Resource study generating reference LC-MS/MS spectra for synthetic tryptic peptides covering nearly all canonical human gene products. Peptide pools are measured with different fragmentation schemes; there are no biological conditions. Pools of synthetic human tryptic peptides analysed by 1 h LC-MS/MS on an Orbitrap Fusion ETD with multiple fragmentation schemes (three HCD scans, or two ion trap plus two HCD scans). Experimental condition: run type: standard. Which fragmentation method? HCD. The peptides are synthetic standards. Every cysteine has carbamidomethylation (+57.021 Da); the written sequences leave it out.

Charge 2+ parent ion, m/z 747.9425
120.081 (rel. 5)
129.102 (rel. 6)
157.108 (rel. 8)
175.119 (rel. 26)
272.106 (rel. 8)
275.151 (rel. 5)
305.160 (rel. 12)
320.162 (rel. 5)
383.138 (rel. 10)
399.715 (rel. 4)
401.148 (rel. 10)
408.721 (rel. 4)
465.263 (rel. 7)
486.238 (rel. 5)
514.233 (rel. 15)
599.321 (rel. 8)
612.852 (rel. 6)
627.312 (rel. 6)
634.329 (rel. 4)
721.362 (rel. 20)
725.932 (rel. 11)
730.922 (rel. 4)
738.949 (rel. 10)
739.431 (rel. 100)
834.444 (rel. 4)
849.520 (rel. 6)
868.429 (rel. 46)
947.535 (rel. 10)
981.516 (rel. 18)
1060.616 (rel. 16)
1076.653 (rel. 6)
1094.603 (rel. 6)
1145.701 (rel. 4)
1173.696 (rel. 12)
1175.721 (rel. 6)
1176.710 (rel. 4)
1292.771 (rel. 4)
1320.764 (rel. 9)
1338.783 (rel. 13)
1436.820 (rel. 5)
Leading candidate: RYVNLTSLLIFR (0.99)
Modifications: none; Monoisotopic mass: 1493.8718 Da; Matched intensity: 56%; Bond coverage: 9 of 11; Neutral mass: 1493.870 Da; Order not fixed by the main ion series: N4-L5, T6-S7
Labelled peaks: y1 = 175.119 | y7 = 849.520 | y9 = 1076.653 | y10 = 1175.721 | y11 = 1338.783 | b7 = 834.444 | b8 = 947.535 | b9 = 1060.616 | b10 = 1173.696 | b11 = 1320.764 | y1-18 = 157.108 | y2-17 = 305.160 | b7-18^2 = 408.721 | b8-18^2 = 465.263 | a10 = 1145.701 | a11 = 1292.771 | p-18^2 = 738.949 | p-17^2 = 739.431 | imm. F = 120.081